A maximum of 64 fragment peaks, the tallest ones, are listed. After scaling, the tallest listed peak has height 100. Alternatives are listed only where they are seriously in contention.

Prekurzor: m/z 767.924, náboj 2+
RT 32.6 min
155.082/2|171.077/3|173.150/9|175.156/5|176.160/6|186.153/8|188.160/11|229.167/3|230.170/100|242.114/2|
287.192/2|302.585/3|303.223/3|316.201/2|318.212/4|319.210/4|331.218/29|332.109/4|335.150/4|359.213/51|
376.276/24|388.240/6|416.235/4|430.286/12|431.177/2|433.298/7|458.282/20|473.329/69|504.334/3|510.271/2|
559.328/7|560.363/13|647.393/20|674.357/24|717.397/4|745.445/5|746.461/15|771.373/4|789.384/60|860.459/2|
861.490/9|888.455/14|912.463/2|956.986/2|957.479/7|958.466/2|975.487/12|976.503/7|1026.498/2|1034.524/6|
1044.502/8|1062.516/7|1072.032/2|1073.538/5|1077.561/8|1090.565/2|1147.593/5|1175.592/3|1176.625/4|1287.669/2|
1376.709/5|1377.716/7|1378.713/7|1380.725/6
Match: [TMT6plex]-EVTDDVSSPK[TMT6plex] (prob. 0.99)
PTMs: a TMT 6/10/11-plex tag on the N-terminus and a TMT 6/10/11-plex tag on K10
Elemental formula: C60[13C]8H113N13[15N]2O24
Calculated monoisotopic mass: 1533.8292 Da
Intensity explained: 77%
Bonds covered: 9 of 9
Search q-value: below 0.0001
Protein: Triadin (Trdn, E9Q9K5)
Residues: 635-644
Protein's organism: Mus musculus
Peak labels: intact tag at 230.170; y2 at 473.329; b5 at 789.384; b1 at 359.213; a1 at 331.218; b4 at 674.357; y1 at 376.276; b2 at 458.282; y4 at 647.393; y5 at 746.461; b6 at 888.455; y3 at 560.363; a2 at 430.286; b7 at 975.487; y6 at 861.490; y8 at 1077.561; b8-H2O at 1044.502; b8 at 1062.516; b3 at 559.328; b7-H2O at 957.479; a8 at 1034.524; internal-TDD at 332.109; b5-H2O at 771.373; y9 at 1176.625; internal-VTDD at 431.177; a6 at 860.459

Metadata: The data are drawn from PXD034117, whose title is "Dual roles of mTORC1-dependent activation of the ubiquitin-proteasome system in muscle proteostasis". The sample under study is from Mus musculus. Proteomics of mouse muscle with chronic mTORC1 stimulation through muscle-specific Tsc1 deletion, with or without PKB/Akt stimulation, compared with controls. The study tests how mTORC1 drives ubiquitin-proteasome system stimulation and muscle atrophy. Recorded for this sample: material: skeletal muscle. Proteins were cut into peptides with trypsin. Spectra were acquired on Q Exactive HF.